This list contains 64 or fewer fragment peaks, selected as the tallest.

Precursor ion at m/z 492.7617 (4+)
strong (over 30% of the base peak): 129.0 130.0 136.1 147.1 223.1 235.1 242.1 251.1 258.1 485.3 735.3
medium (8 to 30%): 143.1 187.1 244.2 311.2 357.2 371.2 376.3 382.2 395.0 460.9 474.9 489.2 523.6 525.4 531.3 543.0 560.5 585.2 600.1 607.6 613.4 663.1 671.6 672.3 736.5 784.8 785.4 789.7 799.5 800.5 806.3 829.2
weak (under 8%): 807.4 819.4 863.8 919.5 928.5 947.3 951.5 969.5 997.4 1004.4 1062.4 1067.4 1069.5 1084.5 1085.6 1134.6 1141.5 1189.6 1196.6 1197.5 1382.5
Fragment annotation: no ion series assigned
Call: no peptide assigned
Measured neutral mass: 1967.018 Da

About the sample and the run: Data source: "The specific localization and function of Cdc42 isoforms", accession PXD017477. Sample origin: Homo sapiens. Conditions of this sample: strain: HEK; material: cell lysate; extract: GFP-Trap immunoprecipitation, on-bead trypsin/LysC digest; time: 2 days after transfection. The peptides result from digestion with trypsin. The measurements used Orbitrap Fusion as the mass spectrometer and HCD for fragmentation. Expect fragment mass errors of up to 0.5 m/z.